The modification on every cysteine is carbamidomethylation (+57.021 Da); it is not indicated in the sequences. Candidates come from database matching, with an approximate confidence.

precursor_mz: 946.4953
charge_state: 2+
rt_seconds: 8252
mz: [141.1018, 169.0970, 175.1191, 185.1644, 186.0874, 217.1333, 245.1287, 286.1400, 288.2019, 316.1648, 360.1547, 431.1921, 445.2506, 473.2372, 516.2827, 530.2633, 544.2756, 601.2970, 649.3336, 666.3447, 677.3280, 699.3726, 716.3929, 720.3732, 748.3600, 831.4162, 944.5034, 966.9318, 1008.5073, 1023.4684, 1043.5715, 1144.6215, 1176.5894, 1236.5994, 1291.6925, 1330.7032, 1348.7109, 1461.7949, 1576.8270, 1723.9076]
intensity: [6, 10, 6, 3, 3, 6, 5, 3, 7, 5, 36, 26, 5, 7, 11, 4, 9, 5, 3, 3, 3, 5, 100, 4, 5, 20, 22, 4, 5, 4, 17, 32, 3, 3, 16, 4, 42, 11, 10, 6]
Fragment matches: 175.1191 -> y1 +R; 288.2019 -> y2 +L; 716.3929 -> y6; 831.4162 -> y7 +D; 944.5034 -> y8 +I; 1043.5715 -> y9 +V; 1144.6215 -> y10 +T; 1291.6925 -> y11 +F; 1348.7109 -> y12 +G; 1461.7949 -> y13 +L; 1576.8270 -> y14 +D; 169.0970 -> b2 +AP; 316.1648 -> b3 +F; 431.1921 -> b4 +D; 544.2756 -> b5 +L; 601.2970 -> b6 +G; 748.3600 -> b7 +F; 1176.5894 -> b11; 699.3726 -> y6-NH3; 1330.7032 -> y12-H2O; 666.3447 -> y12-NH3(2+); 141.1018 -> a2; 516.2827 -> a5; 720.3732 -> a7; 217.1333 -> internal PF-CO; 245.1287 -> internal PF; 286.1400 -> internal DLG; 360.1547 -> internal PFD; 473.2372 -> internal PFDL; 530.2633 -> internal PFDLG; 677.3280 -> internal PFDLGF
Best match: APFDLGFTVIDPTTELR
Estimated probability: 0.99
Other contenders: nothing close
Modifications: none | Formula: C87H134N20O27 | Calculated monoisotopic mass: 1890.9727 Da | Cleavages seen: 12 of 16 | Source protein: Probable periplasmic serine endoprotease DegP-like (B9G79_05350, A0A1Z3N6D9) | Species: Bdellovibrio bacteriovorus | Observed mass: 1890.976 Da | Order taken from the database: A1-P2, P12-E15

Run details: Conditions of this sample: organism: Bdellovibrio bacteriovorus; material: cells; extract: whole cell extract; method: Q Exactive, HCD, 120 min gradient. Proteins were digested with trypsin. Fragmentation by HCD.